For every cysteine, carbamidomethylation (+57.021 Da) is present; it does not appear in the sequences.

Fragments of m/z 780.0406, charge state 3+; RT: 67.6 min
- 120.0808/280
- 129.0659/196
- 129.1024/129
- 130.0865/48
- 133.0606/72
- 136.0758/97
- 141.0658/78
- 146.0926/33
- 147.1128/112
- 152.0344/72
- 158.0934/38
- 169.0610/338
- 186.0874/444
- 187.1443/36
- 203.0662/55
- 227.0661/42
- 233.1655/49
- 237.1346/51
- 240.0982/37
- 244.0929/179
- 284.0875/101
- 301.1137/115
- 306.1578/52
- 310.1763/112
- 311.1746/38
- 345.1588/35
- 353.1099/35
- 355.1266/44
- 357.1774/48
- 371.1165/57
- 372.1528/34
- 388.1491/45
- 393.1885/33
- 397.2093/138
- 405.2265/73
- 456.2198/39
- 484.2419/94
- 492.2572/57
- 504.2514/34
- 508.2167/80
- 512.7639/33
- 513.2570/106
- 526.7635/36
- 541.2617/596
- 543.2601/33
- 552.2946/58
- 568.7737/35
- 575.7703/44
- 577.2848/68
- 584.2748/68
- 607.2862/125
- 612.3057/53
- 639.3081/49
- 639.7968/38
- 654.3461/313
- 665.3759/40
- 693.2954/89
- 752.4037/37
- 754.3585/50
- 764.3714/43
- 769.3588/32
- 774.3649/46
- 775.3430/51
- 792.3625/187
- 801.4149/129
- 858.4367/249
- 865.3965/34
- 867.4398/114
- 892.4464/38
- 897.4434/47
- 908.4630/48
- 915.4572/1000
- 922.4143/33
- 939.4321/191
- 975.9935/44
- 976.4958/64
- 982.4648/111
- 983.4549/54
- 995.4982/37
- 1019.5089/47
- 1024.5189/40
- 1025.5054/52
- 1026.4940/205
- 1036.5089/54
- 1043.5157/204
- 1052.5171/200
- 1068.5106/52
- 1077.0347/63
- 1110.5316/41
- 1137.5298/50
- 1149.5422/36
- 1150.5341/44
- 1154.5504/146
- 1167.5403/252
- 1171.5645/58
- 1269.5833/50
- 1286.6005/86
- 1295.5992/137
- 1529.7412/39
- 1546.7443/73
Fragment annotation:
- 120.0808: immonium F
- 129.1024: y1-H2O
- 130.0865: y1-NH3
- 136.0758: immonium Y
- 147.1128: y1
- 158.0934: a2
- 169.0610: b2-NH3
- 186.0874: b2
- 203.0662: int DS
- 237.1346: int HV
- 244.0929: int QD
- 284.0875: b3-NH3
- 301.1137: b3
- 306.1578: int PAH
- 310.1763: y2
- 357.1774: int LDQ
- 371.1165: b4-NH3
- 372.1528: int DQQ
- 388.1491: b4
- 393.1885: int SPAH
- 397.2093: y3
- 405.2265: int PAHV
- 484.2419: y4
- 513.2570: y10-H2O^2
- 526.7635: b10^2
- 541.2617: y5
- 552.2946: int PAHVF
- 577.2848: y11-H2O^2
- 584.2748: b11^2
- 639.7968: b12-NH3^2
- 654.3461: y6
- 665.3759: int PAHVFL
- 693.2954: b7
- 764.3714: a8
- 769.3588: b15^2
- 774.3649: p-NH3^3
- 775.3430: b8-NH3
- 792.3625: b8
- 801.4149: y7
- 858.4367: y8
- 897.4434: y9-H2O
- 915.4572: y9
- 922.4143: b9-NH3
- 939.4321: b9
- 975.9935: y18^2
- 976.4958: y18^2 isotope
- 1019.5089: y19^2
- 1024.5189: a10
- 1025.5054: y10-H2O
- 1026.4940: y10-NH3
- 1043.5157: y10
- 1052.5171: b10
- 1068.5106: y20-NH3^2
- 1149.5422: b11-H2O
- 1154.5504: y11-NH3
- 1167.5403: b11
- 1171.5645: y11
- 1269.5833: y12-NH3
- 1286.6005: y12
- 1295.5992: b12
- 1529.7412: y14-NH3
- 1546.7443: y14
Proposed peptides:
1. GQDSPAHVFLDQQGGFIGSSYK	0.99
PTMs: none | Calculated mass: 2337.1026 Da | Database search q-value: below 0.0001 | Species: Dicentrarchus labrax | Order not shown by the fragments: G1-Q2, P5-H7

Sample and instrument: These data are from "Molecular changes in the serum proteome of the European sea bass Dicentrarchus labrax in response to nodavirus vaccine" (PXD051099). Sample source (organism): Dicentrarchus labrax. Serum proteins run briefly into SDS-PAGE, excised as a single band, trypsin digested; peptides separated by reverse-phase nanoLC (Vanquish Neo) and analysed label-free on an Orbitrap Exploris 480. Recorded for this sample: material: blood serum. Digestion was done with trypsin. Analysis was carried out on Orbitrap Exploris 480.